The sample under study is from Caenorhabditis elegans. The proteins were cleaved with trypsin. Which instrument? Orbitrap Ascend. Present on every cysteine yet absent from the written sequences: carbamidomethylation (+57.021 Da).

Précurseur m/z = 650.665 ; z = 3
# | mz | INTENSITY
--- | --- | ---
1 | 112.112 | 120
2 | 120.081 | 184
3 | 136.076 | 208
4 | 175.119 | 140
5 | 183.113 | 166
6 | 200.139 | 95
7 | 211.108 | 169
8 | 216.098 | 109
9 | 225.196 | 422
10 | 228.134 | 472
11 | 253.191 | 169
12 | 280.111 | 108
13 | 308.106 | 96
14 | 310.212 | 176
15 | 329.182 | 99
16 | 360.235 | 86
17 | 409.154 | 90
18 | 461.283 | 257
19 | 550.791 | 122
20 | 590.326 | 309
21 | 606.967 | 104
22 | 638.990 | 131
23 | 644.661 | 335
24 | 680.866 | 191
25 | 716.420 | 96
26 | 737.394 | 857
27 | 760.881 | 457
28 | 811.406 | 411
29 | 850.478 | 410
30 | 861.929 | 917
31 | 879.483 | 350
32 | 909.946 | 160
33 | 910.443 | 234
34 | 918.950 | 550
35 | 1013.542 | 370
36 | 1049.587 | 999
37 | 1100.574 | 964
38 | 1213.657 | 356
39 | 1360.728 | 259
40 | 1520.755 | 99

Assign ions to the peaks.
immonium F (120.08), immonium Y (136.08), y1 (175.12), a2 (200.14), b2-NH3 (211.11), internal-NT (216.10), b2 (228.13), internal-CF-CO (280.11), internal-CF (308.11), b3 (329.18), y3 (360.24), internal-TCF (409.15), y4 (461.28), y9++ (550.79), y5 (590.33), precursor-H2O+++ (644.66), y11++ (680.87), y6 (737.39), y12++ (760.88), y13++ (811.41), y7 (850.48), y14++ (861.93), y15-H2O++ (909.95), y15-NH3++ (910.44), y15++ (918.95), y8 (1013.54), y9 (1100.57), y10 (1213.66), y11 (1360.73), y12 (1520.76)

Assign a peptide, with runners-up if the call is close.
INTTCFISYIFETGKR (very strong)

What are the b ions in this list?
b2 and b3.

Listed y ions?
y1, y3, y4, y5, y6, y7, y8, y9, y10, y11, y12, y13, y14 and y15.